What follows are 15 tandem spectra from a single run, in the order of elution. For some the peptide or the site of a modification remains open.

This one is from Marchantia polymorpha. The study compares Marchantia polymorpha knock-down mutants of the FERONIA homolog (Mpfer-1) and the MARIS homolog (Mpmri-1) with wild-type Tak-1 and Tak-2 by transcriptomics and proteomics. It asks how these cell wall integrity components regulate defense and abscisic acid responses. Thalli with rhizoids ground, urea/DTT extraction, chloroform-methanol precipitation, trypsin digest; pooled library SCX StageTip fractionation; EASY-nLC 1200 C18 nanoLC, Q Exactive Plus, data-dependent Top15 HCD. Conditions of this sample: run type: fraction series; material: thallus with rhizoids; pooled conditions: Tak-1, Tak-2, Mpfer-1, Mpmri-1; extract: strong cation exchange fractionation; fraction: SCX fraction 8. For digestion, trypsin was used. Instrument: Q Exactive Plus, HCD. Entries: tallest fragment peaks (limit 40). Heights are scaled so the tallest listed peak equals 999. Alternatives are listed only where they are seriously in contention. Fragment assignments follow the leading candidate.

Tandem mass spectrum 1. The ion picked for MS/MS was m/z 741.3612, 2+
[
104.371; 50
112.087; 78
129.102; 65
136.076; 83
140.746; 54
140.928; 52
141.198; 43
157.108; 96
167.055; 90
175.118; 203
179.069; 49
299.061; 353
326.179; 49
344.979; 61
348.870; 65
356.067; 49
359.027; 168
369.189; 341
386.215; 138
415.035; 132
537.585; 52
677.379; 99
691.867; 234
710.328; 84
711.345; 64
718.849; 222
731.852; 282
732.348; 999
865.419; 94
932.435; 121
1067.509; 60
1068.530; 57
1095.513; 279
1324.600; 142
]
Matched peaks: 175.12 [y(1) +R]; 386.22 [y(4) +PGG]; 865.42 [y(9)]; 1324.60 [y(13)]; 932.44 [b(9)]; 1095.51 [b(10) +Y]; 157.11 [y(1)-H2O]; 369.19 [y(4)-NH3]; 1067.51 [a(10)]; 731.85 [precursor-H2O++]; 732.35 [precursor-NH3++]; 112.09 [imm R-NH3]; 136.08 [imm Y]
Putative peptide: RTTQETGSAYPGGR with an M+1 precursor
P(correct): 0.90
Other contenders: none
Calculated mass: 1479.7066 Da
Explained intensity: 58%
Precursor neutral mass: 1480.708 Da (M+1 peak)

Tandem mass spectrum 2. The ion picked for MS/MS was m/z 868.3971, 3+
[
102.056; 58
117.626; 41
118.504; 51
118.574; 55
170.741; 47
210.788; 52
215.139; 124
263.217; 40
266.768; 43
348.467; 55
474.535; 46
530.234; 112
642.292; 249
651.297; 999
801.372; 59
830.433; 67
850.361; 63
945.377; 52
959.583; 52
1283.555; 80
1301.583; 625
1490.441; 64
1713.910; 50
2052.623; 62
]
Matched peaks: no assignments
Putative peptide: no peptide assigned
Precursor neutral mass: 2602.169 Da

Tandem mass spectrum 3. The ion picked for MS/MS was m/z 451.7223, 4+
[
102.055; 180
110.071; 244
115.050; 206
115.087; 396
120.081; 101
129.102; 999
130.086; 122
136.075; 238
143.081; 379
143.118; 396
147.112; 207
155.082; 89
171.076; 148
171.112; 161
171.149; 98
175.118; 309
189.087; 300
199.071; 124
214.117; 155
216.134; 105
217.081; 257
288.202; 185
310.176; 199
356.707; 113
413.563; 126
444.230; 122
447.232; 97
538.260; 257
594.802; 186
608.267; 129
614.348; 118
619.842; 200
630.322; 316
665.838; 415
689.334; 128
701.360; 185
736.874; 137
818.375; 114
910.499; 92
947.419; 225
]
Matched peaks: 147.11 [y(1) +K]; 310.18 [y(2) +Y]; 447.23 [y(3) +H]; 689.33 [y(6) +GNA]; 818.38 [y(7) +E]; 947.42 [y(8) +E]; 538.26 [y(9)++ +K]; 594.80 [y(10)++ +L]; 630.32 [y(11)++ +A]; 665.84 [y(12)++ +A]; 444.23 [y(12)+++]; 701.36 [y(13)++ +A]; 736.87 [y(14)++ +A]; 115.05 [b(2) +GG]; 129.10 [y(1)-H2O]; 130.09 [y(1)-NH3]; 214.12 [int. AAA]; 102.06 [imm E]; 110.07 [imm H]; 136.08 [imm Y]
Putative peptide: GGSEAAAALKEEGNAHYK with an M+1 precursor
P(correct): 0.99
Other contenders: none
Calculated mass: 1801.8595 Da
Explained intensity: 55%
Precursor neutral mass: 1802.860 Da (M+1 peak)

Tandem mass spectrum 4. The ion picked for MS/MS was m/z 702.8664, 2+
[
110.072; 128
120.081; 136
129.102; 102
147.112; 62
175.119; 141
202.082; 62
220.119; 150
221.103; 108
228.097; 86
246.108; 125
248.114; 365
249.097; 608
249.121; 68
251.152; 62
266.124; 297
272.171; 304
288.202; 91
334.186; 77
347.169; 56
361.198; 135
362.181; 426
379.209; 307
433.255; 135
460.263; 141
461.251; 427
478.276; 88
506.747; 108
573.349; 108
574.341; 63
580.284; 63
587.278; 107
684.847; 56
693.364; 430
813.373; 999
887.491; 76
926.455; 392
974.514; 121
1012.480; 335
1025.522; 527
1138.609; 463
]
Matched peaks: 175.12 [y(1) +R]; 272.17 [y(2) +P]; 587.28 [y(5) +GEE]; 813.37 [y(7) +PE]; 926.46 [y(8) +L]; 1025.52 [y(9) +V]; 1138.61 [y(10) +I]; 266.12 [b(2) +QH]; 379.21 [b(3) +I]; 478.28 [b(4) +V]; 248.11 [b(2)-H2O]; 249.10 [b(2)-NH3]; 361.20 [b(3)-H2O]; 362.18 [b(3)-NH3]; 460.26 [b(4)-H2O]; 461.25 [b(4)-NH3]; 573.35 [b(5)-H2O]; 693.36 [precursor-H2O++]; 251.15 [int. HI]; 110.07 [imm H]
Putative peptide: QHIVLPEGEEPR with an M+1 precursor
P(correct): 0.99
Other contenders: none
Calculated mass: 1402.7205 Da
Explained intensity: 76%
Precursor neutral mass: 1403.718 Da (M+1 peak)

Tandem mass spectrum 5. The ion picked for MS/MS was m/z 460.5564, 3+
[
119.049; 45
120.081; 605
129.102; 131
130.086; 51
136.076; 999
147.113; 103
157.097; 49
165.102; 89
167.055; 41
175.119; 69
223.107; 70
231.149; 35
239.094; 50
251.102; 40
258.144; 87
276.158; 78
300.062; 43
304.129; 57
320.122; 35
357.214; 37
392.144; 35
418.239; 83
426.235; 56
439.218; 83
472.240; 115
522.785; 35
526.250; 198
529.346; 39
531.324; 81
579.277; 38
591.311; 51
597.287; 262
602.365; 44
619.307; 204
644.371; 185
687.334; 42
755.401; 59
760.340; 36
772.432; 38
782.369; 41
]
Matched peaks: 147.11 [y(1) +K]; 276.16 [y(2) +E]; 439.22 [y(3) +Y]; 526.25 [y(4) +S]; 597.29 [y(5) +A]; 357.21 [b(3) +KVE]; 472.24 [b(4) +D]; 619.31 [b(5) +F]; 782.37 [b(6) +Y]; 129.10 [y(1)-H2O]; 130.09 [y(1)-NH3]; 258.14 [y(2)-H2O]; 579.28 [y(5)-H2O]; 591.31 [a(5)]; 223.11 [int. SY-CO]; 251.10 [int. SY]; 392.14 [int. EDF]; 120.08 [imm F]; 136.08 [imm Y]
Putative peptide: KVEDFYASYEK with an M+1 precursor
P(correct): 0.99
Other contenders: none
Calculated mass: 1377.6452 Da
Explained intensity: 73%
Precursor neutral mass: 1378.647 Da (M+1 peak)

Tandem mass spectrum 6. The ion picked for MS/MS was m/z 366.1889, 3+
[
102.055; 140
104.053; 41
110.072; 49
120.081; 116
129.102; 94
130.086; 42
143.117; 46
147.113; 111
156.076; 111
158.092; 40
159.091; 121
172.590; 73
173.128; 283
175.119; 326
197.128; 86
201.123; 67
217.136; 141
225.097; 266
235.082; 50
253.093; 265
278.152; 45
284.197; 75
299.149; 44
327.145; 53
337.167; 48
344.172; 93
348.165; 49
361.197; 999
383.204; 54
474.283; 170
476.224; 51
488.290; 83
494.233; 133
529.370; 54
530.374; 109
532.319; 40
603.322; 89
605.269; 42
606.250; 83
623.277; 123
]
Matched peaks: 175.12 [y(1) +R]; 361.20 [y(2) +W]; 474.28 [y(3) +I]; 603.32 [y(4) +E]; 253.09 [b(2) +N(+0.98)H]; 494.23 [b(4) +IQ]; 623.28 [b(5) +E]; 158.09 [y(1)-NH3]; 344.17 [y(2)-NH3]; 172.59 [y(2)-NH3++]; 235.08 [b(2)-H2O]; 348.17 [b(3)-H2O]; 476.22 [b(4)-H2O]; 605.27 [b(5)-H2O]; 606.25 [b(5)-NH3]; 225.10 [a(2)]; 102.06 [imm E]; 110.07 [imm H]; 159.09 [imm W]
Putative peptide: N(+0.98)HIQEIWR
P(correct): 0.95
Other contenders: none
Calculated mass: 1095.5461 Da
Explained intensity: 64%
Precursor neutral mass: 1095.545 Da

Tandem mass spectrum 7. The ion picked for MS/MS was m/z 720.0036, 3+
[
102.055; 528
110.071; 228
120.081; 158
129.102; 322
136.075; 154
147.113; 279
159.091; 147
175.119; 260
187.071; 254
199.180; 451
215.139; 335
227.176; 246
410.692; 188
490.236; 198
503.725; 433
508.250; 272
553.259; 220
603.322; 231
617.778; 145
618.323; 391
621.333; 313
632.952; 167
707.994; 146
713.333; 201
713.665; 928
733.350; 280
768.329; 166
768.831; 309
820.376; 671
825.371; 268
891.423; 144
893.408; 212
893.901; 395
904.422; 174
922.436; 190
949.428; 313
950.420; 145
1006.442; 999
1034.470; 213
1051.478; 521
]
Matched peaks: 147.11 [y(1) +K]; 618.32 [y(5)]; 733.35 [y(6) +D]; 820.38 [y(7) +S]; 410.69 [y(7)++]; 949.43 [y(8) +E]; 1006.44 [y(9) +G]; 503.73 [y(9)++]; 553.26 [y(10)++ +V]; 617.78 [y(11)++ +E]; 768.33 [y(13)++ +WD]; 893.41 [y(15)++ +HI]; 508.25 [b(4)]; 621.33 [b(5) +I]; 922.44 [b(7) +WD]; 1051.48 [b(8) +E]; 129.10 [y(1)-H2O]; 490.24 [b(4)-H2O]; 603.32 [b(5)-H2O]; 904.42 [b(7)-H2O]; 1034.47 [b(8)-NH3]; 102.06 [a(1)]; 215.14 [a(2)]; 713.33 [precursor-H2O+++]; 713.67 [precursor-NH3+++]; 187.07 [int. GE]; 110.07 [imm H]; 159.09 [imm W]; 768.83 [y(13)++ M+1]
Putative peptide: ELQHIWDEVGESDAERDK with an M+2 precursor
P(correct): 0.99
Other contenders: none
Calculated mass: 2154.9818 Da
Explained intensity: 79%
Precursor neutral mass: 2156.989 Da (M+2 peak)

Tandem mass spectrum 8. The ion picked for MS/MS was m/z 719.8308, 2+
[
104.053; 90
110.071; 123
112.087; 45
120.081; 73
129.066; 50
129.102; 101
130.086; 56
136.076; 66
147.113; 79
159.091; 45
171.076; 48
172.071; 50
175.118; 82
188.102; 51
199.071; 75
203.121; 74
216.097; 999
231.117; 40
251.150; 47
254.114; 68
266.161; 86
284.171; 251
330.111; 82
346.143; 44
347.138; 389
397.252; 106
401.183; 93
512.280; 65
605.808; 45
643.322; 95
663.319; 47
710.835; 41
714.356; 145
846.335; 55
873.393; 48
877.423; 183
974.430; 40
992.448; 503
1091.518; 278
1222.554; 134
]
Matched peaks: 147.11 [y(1) +K]; 284.17 [y(2) +H]; 397.25 [y(3) +I]; 512.28 [y(4) +D]; 643.32 [y(5) +M]; 714.36 [y(6) +A]; 877.42 [y(7) +Y]; 992.45 [y(8) +D]; 1091.52 [y(9) +V]; 1222.55 [y(10) +M]; 216.10 [b(2) +TN]; 347.14 [b(3) +M]; 129.10 [y(1)-H2O]; 130.09 [y(1)-NH3]; 266.16 [y(2)-H2O]; 974.43 [y(8)-H2O]; 199.07 [b(2)-NH3]; 330.11 [b(3)-NH3]; 188.10 [a(2)]; 203.12 [int. MV-CO]; 231.12 [int. MV]; 251.15 [int. IH]; 346.14 [int. MVD]; 104.05 [imm M]; 110.07 [imm H]; 136.08 [imm Y]
Putative peptide: TNMVDYAMDIHK with an M+1 precursor
P(correct): 0.99
Other contenders: none
Calculated mass: 1436.6428 Da
Explained intensity: 84%
Precursor neutral mass: 1437.647 Da (M+1 peak)

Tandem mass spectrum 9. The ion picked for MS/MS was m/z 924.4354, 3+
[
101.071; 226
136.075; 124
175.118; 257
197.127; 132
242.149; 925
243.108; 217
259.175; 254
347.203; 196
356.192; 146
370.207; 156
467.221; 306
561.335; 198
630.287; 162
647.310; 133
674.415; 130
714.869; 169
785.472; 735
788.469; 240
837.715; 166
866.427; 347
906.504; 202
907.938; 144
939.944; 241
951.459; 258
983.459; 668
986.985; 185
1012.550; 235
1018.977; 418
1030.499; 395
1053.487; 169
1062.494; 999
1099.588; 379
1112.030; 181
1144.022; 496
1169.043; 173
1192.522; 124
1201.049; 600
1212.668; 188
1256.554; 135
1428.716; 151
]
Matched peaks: 175.12 [y(1) +R]; 347.20 [y(3) +AT]; 561.34 [y(5) +TL]; 674.42 [y(6) +L]; 788.47 [y(7) +N]; 1012.55 [y(9) +SH]; 1099.59 [y(10) +S]; 1212.67 [y(11) +L]; 714.87 [y(13)++ +TD]; 866.43 [y(16)++ +STD]; 939.94 [y(17)++ +M(+15.99)]; 983.46 [y(18)++ +S]; 1018.98 [y(19)++ +A]; 1062.49 [y(20)++ +S]; 1144.02 [y(21)++ +Y]; 1201.05 [y(22)++ +N]; 242.15 [b(3) +GAL]; 370.21 [b(4) +Q]; 647.31 [b(6) +NY]; 951.46 [y(18)-CH4SO++]; 986.99 [y(19)-CH4SO++]; 1030.50 [y(20)-CH4SO++]; 1053.49 [y(20)-H2O++]; 1112.03 [y(21)-CH4SO++]; 1169.04 [y(22)-CH4SO++]; 1192.52 [y(22)-NH3++]; 1256.55 [y(23)-NH3++]; 467.22 [b(5)-NH3]; 630.29 [b(6)-NH3]; 101.07 [a(2)]; 243.11 [int. QN]; 356.19 [int. LQN]; 136.08 [imm Y]
Putative peptide: GALQNYSASM(+15.99)STDTDLSSHNLTLATR with an M+1 precursor
P(correct): 0.99
Other contenders: none
Calculated mass: 2769.2876 Da
Explained intensity: 85%
Precursor neutral mass: 2770.284 Da (M+1 peak)

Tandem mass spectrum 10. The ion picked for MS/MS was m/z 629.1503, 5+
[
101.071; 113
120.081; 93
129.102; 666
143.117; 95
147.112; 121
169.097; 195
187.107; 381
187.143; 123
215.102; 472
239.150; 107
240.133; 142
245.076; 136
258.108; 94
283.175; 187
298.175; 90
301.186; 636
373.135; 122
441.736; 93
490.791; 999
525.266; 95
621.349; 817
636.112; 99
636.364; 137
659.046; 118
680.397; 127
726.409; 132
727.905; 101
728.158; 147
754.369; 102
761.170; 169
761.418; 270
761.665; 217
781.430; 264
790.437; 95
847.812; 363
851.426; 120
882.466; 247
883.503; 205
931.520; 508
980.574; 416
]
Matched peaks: 147.11 [y(1) +K]; 301.19 [y(3) +PG]; 980.57 [y(10)]; 490.79 [y(10)++]; 790.44 [y(15)++]; 931.52 [y(18)++ +PGK]; 621.35 [y(18)+++]; 659.05 [y(19)+++ +L]; 726.41 [y(21)+++ +TT]; 847.81 [y(25)+++]; 215.10 [b(2) +VD]; 851.43 [b(8)]; 781.43 [b(15)++]; 129.10 [y(1)-H2O]; 283.18 [y(3)-H2O]; 187.11 [a(2)]; 245.08 [int. DE]; 258.11 [int. EQ]; 373.14 [int. DEQ]; 101.07 [imm Q]
Putative peptide: VDEQKPPGITTLPGKVDEQKPPGITTLPGK with an M+1 precursor
P(correct): 0.90
Other contenders: none
Calculated mass: 3139.7129 Da
Explained intensity: 70%
Precursor neutral mass: 3140.715 Da (M+1 peak)

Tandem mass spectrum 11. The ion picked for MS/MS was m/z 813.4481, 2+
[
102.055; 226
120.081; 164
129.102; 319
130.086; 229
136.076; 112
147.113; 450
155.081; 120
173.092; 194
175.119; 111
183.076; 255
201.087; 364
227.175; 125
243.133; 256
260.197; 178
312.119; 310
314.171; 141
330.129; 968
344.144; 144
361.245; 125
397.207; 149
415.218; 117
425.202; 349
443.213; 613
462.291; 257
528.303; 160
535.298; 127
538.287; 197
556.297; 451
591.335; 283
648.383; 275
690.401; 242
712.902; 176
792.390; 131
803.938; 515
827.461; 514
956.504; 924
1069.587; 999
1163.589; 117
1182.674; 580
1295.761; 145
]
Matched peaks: 147.11 [y(1) +K]; 260.20 [y(2) +L]; 361.25 [y(3) +T]; 462.29 [y(4) +T]; 591.34 [y(5) +E]; 690.40 [y(6) +V]; 827.46 [y(7) +H]; 956.50 [y(8) +E]; 1069.59 [y(9) +I]; 535.30 [y(9)++]; 1182.67 [y(10) +L]; 1295.76 [y(11) +L]; 648.38 [y(11)++]; 712.90 [y(12)++ +E]; 201.09 [b(2) +EA]; 330.13 [b(3) +E]; 443.21 [b(4) +L]; 556.30 [b(5) +L]; 1163.59 [b(10)]; 129.10 [y(1)-H2O]; 130.09 [y(1)-NH3]; 183.08 [b(2)-H2O]; 312.12 [b(3)-H2O]; 425.20 [b(4)-H2O]; 538.29 [b(5)-H2O]; 102.06 [a(1)]; 173.09 [a(2)]; 415.22 [a(4)]; 528.30 [a(5)]; 803.94 [precursor-H2O++]; 227.18 [int. LL]; 243.13 [int. EL]; 314.17 [int. AEL]
Putative peptide: EAELLIEHVETTLK with an M+1 precursor
P(correct): 0.99
Other contenders: none
Calculated mass: 1623.8720 Da
Explained intensity: 92%
Precursor neutral mass: 1624.882 Da (M+1 peak)

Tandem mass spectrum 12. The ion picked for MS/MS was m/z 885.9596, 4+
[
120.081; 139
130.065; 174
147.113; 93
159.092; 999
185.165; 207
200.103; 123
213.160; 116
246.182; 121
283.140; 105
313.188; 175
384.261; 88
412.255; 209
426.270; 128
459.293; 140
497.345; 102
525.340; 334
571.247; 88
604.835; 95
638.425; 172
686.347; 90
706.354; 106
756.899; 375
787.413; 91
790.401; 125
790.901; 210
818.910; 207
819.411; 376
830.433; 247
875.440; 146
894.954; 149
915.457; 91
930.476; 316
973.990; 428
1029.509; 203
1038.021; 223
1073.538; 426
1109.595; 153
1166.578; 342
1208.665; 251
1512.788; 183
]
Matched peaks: 147.11 [y(1) +K]; 246.18 [y(2) +V]; 459.29 [y(4) +NV]; 1512.79 [y(13)]; 756.90 [y(13)++]; 830.43 [y(14)++ +F]; 894.95 [y(15)++ +E]; 973.99 [y(17)++ +SA]; 1038.02 [y(18)++ +Q]; 1073.54 [y(19)++ +A]; 1166.58 [y(20)++ +W]; 213.16 [b(2) +LV]; 412.26 [b(5) +GAA]; 525.34 [b(6) +I]; 638.43 [b(7) +I]; 1109.60 [b(12)]; 1208.67 [b(13) +V]; 1029.51 [y(18)-NH3++]; 185.17 [a(2)]; 384.26 [a(5)]; 497.35 [a(6)]; 200.10 [int. AQ]; 313.19 [int. NVV]; 120.08 [imm F]; 159.09 [imm W]
Putative peptide: LVGAAIIGQDGNVWAQSAEFPELKDNEIDNVVK with an M+1 precursor
P(correct): 0.99
Other contenders: none
Calculated mass: 3538.7944 Da
Explained intensity: 72%
Precursor neutral mass: 3539.809 Da (M+1 peak)

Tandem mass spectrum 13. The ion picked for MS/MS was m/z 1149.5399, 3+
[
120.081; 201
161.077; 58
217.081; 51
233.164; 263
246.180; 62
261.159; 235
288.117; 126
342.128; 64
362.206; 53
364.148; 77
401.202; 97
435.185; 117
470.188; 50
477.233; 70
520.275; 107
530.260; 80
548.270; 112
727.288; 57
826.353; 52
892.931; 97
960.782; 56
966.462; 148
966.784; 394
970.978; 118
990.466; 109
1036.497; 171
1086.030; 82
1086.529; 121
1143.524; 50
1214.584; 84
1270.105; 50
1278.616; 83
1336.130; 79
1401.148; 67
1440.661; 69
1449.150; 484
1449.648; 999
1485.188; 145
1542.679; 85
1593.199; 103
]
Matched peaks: 246.18 [y(2) +VK]; 892.93 [y(15)++]; 970.98 [y(17)++ +GV]; 1036.50 [y(18)++ +M]; 1086.03 [y(19)++ +V]; 1214.58 [y(21)++ +EQ]; 1278.62 [y(22)++ +Q]; 1336.13 [y(23)++ +D]; 261.16 [b(2) +LF]; 362.21 [b(3) +T]; 477.23 [b(4) +D]; 548.27 [b(5) +A]; 1270.11 [y(22)-NH3++]; 1440.66 [y(25)-NH3++]; 530.26 [b(5)-H2O]; 233.16 [a(2)]; 520.28 [a(5)]; 217.08 [int. TD]; 288.12 [int. TDA]; 342.13 [int. PED]; 364.15 [int. FTD]; 435.19 [int. FTDA]; 470.19 [int. PEDQ]; 727.29 [int. PEDQEQ]; 120.08 [imm F]; 1086.53 [y(19)++ M+1]
Putative peptide: LFTDAPEDQEQVMGVFEFNEGDRNSPFVVK with an M+2 precursor
P(correct): 0.75
Other contenders: LFTDAPEDQ(+0.98)EQVMGVFEFNEGDRNSPFVVK with an M+1 precursor (prob. 0.10)
The extra dalton could be deamidation or an isotope peak.
Precursor neutral mass: 3445.598 Da (M+2 peak)

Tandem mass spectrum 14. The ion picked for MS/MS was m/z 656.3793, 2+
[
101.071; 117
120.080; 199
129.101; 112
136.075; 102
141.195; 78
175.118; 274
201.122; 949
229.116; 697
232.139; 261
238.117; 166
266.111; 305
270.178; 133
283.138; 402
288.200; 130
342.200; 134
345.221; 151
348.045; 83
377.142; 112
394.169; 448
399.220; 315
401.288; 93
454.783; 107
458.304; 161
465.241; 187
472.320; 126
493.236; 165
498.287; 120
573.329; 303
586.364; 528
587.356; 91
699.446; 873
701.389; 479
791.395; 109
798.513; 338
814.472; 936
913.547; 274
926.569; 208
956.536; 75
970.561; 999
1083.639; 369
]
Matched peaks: 175.12 [y(1) +R]; 232.14 [y(2) +G]; 345.22 [y(3) +I]; 458.30 [y(4) +I]; 573.33 [y(5) +D]; 701.39 [y(6) +Q]; 814.47 [y(7) +L]; 913.55 [y(8) +V]; 970.56 [y(9) +G]; 1083.64 [y(10) +I]; 229.12 [b(2) +DI]; 342.20 [b(3) +I]; 399.22 [b(4) +G]; 498.29 [b(5) +V]; 201.12 [a(2)]; 270.18 [int. IGV]; 101.07 [imm Q]
Putative peptide: DIIGVLQDIIGR
P(correct): 0.90
Other contenders: none
Calculated mass: 1310.7558 Da
Explained intensity: 57%
Precursor neutral mass: 1310.744 Da

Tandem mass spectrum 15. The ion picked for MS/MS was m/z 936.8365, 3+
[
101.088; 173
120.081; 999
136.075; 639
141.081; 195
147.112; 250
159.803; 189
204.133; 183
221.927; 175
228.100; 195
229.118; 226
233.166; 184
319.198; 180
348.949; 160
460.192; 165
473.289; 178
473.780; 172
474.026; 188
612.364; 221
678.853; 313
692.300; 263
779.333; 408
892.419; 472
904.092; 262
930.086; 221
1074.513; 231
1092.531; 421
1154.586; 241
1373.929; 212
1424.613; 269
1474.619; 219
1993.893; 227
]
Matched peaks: 147.11 [y(1) +K]; 319.20 [y(3) +TA]; 692.30 [y(6) +DEE]; 779.33 [y(7) +S]; 892.42 [y(8) +L]; 1092.53 [y(10) +SL]; 612.36 [b(7)]; 1074.51 [y(10)-H2O]; 120.08 [imm F]
Putative peptide: ILTGAGVSAGIDMGLFLVSLLSDEETAK with an M+1 precursor
P(correct): 0.90
Other contenders: none
Calculated mass: 2806.4674 Da
Explained intensity: 41%
Precursor neutral mass: 2807.488 Da (M+1 peak)